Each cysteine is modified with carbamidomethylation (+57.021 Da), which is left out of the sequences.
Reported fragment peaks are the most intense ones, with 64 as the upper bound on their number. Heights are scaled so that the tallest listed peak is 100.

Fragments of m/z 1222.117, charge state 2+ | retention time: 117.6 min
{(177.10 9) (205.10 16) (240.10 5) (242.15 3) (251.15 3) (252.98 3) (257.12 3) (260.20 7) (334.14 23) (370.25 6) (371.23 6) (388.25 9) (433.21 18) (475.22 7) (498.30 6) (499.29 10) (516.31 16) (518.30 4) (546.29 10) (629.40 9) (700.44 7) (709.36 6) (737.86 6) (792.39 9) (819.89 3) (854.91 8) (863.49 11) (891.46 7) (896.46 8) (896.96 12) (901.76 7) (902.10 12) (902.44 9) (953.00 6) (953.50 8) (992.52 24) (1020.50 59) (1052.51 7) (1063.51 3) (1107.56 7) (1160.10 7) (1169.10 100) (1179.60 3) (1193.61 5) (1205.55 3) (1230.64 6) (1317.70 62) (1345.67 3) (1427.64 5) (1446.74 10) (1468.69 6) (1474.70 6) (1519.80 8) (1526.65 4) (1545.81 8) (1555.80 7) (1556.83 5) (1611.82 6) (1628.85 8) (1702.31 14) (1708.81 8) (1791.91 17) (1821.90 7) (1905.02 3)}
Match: no peptide assigned
Observed mass: 2442.219 Da

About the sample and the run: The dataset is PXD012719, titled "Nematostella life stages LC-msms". Sample source (organism): Nematostella vectensis. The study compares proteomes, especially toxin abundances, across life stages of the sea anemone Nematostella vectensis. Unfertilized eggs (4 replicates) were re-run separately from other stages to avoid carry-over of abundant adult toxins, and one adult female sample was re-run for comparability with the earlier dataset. Enzyme used for proteolysis: trypsin. Instrument: Q Exactive (fragmentation by HCD).